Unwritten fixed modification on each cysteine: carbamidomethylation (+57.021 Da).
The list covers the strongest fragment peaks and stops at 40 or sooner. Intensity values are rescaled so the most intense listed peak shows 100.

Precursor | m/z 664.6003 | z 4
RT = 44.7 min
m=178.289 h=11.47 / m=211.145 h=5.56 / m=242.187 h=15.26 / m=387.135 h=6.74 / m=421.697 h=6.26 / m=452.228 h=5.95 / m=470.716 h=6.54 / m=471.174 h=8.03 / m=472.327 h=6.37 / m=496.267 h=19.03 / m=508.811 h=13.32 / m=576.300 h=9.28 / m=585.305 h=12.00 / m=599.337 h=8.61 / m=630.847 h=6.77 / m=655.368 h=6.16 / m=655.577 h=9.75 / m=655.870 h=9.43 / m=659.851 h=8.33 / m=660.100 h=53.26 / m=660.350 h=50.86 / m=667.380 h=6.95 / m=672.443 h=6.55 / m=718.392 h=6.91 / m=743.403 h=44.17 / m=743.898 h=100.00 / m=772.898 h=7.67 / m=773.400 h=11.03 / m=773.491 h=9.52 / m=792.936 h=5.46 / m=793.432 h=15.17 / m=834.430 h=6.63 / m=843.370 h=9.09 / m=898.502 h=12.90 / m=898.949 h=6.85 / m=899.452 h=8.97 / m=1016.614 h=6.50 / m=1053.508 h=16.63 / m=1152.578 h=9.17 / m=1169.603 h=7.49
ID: QM[Oxidation]QVGGKDPLVPEEN[Deamidated]DKTTVIALR
Probability: 90%
Also possible: none close
Modified residues: oxidation on M2 and deamidation on N15; Formula: C113H191N31O40S; Error: +5.1 ppm; Share of listed intensity explained: 72%; Bonds covered: 9 of 23; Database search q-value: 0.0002; Protein: DNA-directed RNA polymerase subunit omega (rpoZ, P0A802); Position in protein: 29-52; Species: Escherichia coli; Neutral mass: 2654.372 Da; Residues whose order the peaks leave open: Q1-V4, G5-D8, P9-L10, P12-E13, E14-N15, D16-K17, T19-V20, I21-R24
Matched peaks: 211.145 = int. PL | 387.135 = b3-NH3 | 421.697 = b8-H2O(2+) | 470.716 = b9-NH3(2+) | 471.174 = int. PEEN[Deamidated] | 472.327 = y4 | 496.267 = y13(3+) | 508.811 = y9(2+) | 576.300 = b11-H2O(2+) | 585.305 = b11(2+) | 599.337 = y16(3+) | 630.847 = y11(2+) | 660.100 = prec-H2O(4+) | 660.350 = prec-NH3(4+) | 672.443 = y6 | 718.392 = y20(3+) | 743.898 = y13(2+) | 773.491 = y7 | 793.432 = y14(2+) | 843.370 = b8-NH3 | 898.502 = y16(2+) | 1016.614 = y9 | 1053.508 = b10-NH3 | 1152.578 = b11-NH3 | 1169.603 = b11

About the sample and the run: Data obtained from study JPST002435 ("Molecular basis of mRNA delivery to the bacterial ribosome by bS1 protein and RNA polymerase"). Sample species: Escherichia coli. Conditions of this sample: fraction: peptide SEC fraction 8. The proteins underwent trypsin digestion. Instrument: Orbitrap Fusion Lumos, HCD.